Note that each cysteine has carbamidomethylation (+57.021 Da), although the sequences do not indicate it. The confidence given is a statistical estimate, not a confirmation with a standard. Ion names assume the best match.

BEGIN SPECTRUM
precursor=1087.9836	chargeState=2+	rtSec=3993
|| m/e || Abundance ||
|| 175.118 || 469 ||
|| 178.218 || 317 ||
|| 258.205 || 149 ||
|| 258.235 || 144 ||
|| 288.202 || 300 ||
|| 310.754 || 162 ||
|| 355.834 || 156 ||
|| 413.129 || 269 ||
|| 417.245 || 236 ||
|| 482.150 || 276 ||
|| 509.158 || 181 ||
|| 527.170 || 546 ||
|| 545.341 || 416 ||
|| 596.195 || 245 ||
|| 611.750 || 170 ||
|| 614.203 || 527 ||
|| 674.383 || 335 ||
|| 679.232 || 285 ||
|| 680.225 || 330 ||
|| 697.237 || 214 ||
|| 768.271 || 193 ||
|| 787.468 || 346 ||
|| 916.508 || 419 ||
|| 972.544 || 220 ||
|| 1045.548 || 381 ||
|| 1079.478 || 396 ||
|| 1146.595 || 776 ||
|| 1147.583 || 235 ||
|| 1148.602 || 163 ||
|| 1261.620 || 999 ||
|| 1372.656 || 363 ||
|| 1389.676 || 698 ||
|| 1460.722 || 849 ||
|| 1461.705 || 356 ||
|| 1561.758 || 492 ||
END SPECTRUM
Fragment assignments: y1 = 175.118, y2 = 288.202, b4 = 413.129, y3 = 417.245, b5-H2O = 509.158, b5 = 527.170, y4 = 545.341, b6-H2O = 596.195, b6 = 614.203, y5 = 674.383, b7-H2O = 697.237, b8-H2O = 768.271, y6 = 787.468, y7 = 916.508, y8 = 1045.548, precursor-NH3^2+ = 1079.478, y9 = 1146.595, y10 = 1261.620, y11-NH3 = 1372.656, y11 = 1389.676, y12 = 1460.722, y13 = 1561.758
Best match: [-17.0265]-QGEDNSTAQDTEELEKEIR
Confidence: confident
Modified residues: cyclisation to pyroglutamate on the N-terminus; Molecular formula: C87H139N25O40; Monoisotopic mass: 2173.9611 Da; Mass error: -3.9 ppm; Explained intensity: 77%; Bond coverage: 15 of 18; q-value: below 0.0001; From protein: Protein LYRIC (MTDH, Q86UE4); Protein positions: 452-470; Observed mass: 2173.953 Da; Residues the ladder does not order: Q1-D4

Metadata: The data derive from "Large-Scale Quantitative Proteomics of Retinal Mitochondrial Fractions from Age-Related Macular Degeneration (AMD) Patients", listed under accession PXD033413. Species: Homo sapiens. Experimental condition: material: retinal pigment epithelium, organelle-enriched fraction; clinical group: early AMD (Minnesota Grading System stage 2). Protease used: trypsin. The data come from Orbitrap Fusion Lumos.